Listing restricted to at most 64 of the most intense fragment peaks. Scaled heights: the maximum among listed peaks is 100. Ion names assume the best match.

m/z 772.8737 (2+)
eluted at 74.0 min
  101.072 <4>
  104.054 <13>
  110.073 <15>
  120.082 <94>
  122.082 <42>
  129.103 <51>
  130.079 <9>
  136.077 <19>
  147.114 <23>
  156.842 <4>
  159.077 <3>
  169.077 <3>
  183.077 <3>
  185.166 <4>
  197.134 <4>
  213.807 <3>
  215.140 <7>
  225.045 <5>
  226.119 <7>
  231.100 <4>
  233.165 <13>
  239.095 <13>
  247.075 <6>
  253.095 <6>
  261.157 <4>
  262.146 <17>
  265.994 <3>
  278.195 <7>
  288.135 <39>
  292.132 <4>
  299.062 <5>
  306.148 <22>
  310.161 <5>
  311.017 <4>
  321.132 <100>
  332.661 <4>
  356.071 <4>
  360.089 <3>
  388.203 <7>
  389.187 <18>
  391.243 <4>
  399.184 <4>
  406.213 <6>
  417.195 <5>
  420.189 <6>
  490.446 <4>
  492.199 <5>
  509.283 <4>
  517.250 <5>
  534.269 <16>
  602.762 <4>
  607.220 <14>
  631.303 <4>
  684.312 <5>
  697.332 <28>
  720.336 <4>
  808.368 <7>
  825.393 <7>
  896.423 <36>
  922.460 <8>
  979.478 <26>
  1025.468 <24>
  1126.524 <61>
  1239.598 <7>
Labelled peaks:
| m/z | ion |
|---|---|
| 147.114 | y1 |
| 406.213 | y3 |
| 534.269 | y4 |
| 697.332 | y5 |
| 825.393 | y6 |
| 896.423 | y7 |
| 1025.468 | y8 |
| 1126.524 | y9 |
| 1239.598 | y10 |
| 159.077 | b2 |
| 306.148 | b3 |
| 129.103 | y1-H2O |
| 388.203 | y3-H2O |
| 389.187 | y3-NH3 |
| 517.250 | y4-NH3 |
| 808.368 | y6-NH3 |
| 288.135 | b3-H2O |
| 631.303 | b6-H2O |
| 215.140 | int. LT |
| 231.100 | int. TE |
| 292.132 | int. QY |
| 420.189 | int. QYQ |
| 101.072 | Imm-Q |
| 104.054 | Imm-M |
| 120.082 | Imm-F |
| 136.077 | Imm-Y |
Proposed peptides:
- ASFLTEAQYQQMK | firm, 99%
Mods: none | Formula: C68H105N17O22S | Theoretical neutral mass: 1543.7341 Da | Precursor mass error: -0.8 ppm | Share of listed intensity explained: 58% | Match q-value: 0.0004 | Order not fixed by the main ion series: A1-S2, Q11-M12

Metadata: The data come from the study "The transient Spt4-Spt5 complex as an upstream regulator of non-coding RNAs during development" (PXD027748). Species sampled: Paramecium tetraurelia. Recorded for this sample: material: whole-cell extract; time: beginning of sexual cycle (meiosis); medium: WGP medium, then starved; extract: anti-FLAG immunoprecipitate. Enzyme used for proteolysis: trypsin. The instrument was Q Exactive.